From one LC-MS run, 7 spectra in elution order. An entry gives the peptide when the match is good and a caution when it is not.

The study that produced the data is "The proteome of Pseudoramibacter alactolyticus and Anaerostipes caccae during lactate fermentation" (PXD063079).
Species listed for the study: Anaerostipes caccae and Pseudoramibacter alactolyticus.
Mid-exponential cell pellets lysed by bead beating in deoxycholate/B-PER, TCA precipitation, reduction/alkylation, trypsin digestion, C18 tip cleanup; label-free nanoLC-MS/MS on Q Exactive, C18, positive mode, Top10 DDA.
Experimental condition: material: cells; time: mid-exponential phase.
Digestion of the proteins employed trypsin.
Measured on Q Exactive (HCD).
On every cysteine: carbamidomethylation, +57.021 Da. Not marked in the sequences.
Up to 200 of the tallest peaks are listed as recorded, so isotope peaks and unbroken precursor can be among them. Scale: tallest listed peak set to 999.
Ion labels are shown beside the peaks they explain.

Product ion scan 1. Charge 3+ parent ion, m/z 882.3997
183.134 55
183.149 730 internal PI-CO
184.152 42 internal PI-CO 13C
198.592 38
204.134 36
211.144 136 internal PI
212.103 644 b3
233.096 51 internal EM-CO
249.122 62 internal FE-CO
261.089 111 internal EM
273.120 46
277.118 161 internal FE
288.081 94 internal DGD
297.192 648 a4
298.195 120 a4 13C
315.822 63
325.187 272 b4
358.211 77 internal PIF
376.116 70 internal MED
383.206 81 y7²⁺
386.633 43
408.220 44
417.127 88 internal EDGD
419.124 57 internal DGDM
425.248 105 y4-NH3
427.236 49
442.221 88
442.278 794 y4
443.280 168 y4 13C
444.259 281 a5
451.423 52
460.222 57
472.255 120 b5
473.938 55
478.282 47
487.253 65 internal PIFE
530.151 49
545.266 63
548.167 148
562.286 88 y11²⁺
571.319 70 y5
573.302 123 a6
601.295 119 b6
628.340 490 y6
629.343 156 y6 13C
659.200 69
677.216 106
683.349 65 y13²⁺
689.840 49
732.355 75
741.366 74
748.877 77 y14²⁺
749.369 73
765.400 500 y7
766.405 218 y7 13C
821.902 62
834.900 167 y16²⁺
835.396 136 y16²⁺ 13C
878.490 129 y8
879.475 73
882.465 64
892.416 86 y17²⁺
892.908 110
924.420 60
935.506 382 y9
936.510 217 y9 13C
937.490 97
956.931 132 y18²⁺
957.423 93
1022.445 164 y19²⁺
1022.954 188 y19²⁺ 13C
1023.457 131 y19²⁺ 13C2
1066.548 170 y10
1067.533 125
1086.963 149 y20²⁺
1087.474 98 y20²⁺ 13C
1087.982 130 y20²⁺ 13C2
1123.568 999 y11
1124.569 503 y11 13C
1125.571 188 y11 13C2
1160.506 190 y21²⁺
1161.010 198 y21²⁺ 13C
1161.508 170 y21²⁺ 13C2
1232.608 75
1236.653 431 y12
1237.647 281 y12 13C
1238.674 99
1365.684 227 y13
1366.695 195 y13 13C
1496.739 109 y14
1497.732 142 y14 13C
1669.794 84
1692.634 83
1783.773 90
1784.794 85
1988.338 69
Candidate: GGPIFEMEDGDMEIGMGIHGEPGIR at M+1 [99%]
Formula: C112H174N30O38S3 | Matched intensity: 83% | Cleavages seen: 18 of 24 | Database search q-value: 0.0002

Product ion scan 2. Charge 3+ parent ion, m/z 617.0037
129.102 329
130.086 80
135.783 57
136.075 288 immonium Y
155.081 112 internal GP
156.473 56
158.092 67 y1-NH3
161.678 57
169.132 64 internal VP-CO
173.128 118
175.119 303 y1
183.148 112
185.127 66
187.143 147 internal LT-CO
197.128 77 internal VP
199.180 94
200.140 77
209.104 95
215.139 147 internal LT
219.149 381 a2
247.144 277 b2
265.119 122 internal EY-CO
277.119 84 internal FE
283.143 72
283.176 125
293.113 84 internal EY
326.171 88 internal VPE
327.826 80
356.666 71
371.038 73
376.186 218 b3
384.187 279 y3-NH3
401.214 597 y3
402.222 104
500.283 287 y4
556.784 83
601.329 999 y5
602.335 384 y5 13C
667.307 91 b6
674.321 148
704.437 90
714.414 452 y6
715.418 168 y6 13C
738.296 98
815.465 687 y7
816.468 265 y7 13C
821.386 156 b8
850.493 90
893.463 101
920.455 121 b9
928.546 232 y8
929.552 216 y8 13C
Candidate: VFEYAGPGVLTLTVPER at M+1 [99%]
Formula: C86H134N20O25 | Matched intensity: 76% | Cleavages seen: 11 of 16 | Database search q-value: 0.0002

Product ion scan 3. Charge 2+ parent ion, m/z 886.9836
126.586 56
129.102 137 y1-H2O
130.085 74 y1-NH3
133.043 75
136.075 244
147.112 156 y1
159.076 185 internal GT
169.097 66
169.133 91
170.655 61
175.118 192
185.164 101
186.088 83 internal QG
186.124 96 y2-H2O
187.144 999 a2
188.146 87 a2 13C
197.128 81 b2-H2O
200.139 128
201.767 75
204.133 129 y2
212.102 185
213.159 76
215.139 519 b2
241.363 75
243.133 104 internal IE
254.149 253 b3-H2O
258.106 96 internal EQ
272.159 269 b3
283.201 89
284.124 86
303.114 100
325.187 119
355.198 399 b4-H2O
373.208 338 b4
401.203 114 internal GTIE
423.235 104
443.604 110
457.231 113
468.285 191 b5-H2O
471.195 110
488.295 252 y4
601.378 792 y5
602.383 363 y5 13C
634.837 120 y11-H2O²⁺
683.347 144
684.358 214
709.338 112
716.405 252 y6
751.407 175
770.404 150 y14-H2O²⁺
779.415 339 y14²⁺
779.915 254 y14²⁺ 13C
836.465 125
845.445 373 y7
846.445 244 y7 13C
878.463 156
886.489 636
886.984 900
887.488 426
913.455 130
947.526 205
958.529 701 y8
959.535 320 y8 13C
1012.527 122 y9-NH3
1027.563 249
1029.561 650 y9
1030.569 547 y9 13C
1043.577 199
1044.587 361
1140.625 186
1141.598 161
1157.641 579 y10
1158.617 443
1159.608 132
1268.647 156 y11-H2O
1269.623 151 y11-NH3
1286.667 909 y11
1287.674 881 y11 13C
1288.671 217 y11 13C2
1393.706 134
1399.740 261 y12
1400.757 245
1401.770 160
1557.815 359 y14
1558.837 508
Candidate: TIGTIEQALEDLRQGK at M+1 [99%]
Formula: C75H130N22O27 | Matched intensity: 62% | Cleavages seen: 13 of 15 | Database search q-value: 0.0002

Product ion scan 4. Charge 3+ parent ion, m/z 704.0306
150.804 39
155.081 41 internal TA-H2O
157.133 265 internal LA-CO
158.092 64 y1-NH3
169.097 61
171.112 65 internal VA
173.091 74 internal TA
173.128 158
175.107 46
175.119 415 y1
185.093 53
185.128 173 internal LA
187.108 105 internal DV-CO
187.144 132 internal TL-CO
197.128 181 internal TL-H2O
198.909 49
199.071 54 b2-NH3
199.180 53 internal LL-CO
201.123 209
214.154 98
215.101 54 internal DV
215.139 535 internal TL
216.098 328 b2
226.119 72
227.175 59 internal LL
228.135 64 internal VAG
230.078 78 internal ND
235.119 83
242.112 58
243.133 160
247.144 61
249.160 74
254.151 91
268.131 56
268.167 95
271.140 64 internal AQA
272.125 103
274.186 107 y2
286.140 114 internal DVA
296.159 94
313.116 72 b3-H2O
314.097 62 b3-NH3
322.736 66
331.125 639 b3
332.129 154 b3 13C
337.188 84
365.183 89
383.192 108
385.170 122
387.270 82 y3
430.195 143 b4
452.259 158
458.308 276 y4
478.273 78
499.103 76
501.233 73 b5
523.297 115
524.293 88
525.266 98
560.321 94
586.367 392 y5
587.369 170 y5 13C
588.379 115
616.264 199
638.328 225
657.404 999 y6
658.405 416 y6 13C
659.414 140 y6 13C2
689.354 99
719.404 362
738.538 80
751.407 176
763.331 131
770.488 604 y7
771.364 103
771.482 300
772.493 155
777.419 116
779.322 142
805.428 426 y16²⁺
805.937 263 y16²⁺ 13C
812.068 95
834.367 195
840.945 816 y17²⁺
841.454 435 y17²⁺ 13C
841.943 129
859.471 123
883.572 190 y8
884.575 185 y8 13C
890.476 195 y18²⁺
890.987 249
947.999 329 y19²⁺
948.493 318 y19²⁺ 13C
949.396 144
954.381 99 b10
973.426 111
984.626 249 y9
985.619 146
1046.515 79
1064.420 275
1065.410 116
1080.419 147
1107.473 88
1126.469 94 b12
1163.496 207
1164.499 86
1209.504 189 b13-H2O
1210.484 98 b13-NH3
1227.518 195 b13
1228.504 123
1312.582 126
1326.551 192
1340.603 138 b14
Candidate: TNDVAGDGTTTATLLAQAIVR and a sodium ion in place of a proton (+21.982 Da), position not fixed by the fragments [90%]

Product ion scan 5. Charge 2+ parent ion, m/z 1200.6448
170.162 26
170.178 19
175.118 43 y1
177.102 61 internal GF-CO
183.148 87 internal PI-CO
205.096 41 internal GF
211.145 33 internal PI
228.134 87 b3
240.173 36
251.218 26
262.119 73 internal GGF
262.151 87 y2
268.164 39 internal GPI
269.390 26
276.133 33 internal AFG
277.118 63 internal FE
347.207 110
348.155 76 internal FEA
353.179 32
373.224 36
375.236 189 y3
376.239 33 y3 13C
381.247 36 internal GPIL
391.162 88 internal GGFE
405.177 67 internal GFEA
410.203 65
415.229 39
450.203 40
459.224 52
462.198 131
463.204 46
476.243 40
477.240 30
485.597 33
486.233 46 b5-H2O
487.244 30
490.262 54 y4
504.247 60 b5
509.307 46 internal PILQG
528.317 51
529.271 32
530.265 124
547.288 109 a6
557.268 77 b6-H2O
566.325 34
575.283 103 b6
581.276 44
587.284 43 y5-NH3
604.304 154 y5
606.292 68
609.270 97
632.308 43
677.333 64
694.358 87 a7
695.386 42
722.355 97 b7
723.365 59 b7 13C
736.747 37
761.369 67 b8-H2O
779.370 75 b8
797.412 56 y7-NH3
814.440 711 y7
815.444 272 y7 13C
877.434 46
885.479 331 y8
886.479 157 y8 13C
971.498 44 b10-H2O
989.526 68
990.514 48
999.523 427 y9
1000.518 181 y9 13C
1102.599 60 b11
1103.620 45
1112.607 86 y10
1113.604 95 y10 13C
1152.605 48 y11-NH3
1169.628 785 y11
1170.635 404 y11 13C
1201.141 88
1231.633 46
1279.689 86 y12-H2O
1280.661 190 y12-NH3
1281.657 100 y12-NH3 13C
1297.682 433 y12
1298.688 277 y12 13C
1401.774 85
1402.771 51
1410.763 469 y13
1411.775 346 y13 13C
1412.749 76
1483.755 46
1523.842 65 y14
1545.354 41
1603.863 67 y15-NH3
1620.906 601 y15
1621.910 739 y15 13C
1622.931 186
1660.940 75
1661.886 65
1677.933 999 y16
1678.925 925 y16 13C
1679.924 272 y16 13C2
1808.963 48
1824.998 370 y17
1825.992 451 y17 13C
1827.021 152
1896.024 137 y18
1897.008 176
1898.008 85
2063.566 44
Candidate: LGGFEAFGPILQGLNAPINDLSR at M+1 [99%]
Formula: C109H171N29O32 | Matched intensity: 81% | Cleavages seen: 18 of 22 | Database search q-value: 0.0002

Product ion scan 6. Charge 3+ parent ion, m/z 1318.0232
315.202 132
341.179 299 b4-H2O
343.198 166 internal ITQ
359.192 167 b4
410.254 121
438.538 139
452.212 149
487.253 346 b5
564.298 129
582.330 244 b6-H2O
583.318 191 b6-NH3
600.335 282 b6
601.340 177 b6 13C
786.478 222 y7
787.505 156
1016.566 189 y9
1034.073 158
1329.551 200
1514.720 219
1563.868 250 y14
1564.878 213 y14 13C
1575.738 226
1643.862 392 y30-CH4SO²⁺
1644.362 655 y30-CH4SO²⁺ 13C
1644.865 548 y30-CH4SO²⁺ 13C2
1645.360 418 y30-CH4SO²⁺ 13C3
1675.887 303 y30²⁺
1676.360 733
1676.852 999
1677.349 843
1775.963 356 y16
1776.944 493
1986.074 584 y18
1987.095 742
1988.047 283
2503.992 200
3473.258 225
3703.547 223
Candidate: GSITQIPILSM(ox)PEDDITHPIPDLTGYITEGQIILSR at M+2 [45%]; GSITQIPILSMPEDDITH(ox)PIPDLTGYITEGQIILSR at M+2 [5%]; other [50%]
Localization is not certain.

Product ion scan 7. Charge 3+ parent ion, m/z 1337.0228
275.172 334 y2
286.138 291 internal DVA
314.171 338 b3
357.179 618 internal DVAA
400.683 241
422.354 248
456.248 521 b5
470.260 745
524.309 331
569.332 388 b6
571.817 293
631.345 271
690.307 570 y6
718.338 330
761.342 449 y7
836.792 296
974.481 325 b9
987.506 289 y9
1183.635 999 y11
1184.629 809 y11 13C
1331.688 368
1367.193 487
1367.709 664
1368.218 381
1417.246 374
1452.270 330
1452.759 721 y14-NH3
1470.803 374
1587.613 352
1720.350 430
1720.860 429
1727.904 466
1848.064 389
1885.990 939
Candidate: VDVAALFEEMAVADAGFATTISASGLGTKPVLIAGNEDQK at M+2 [60%]; other [40%]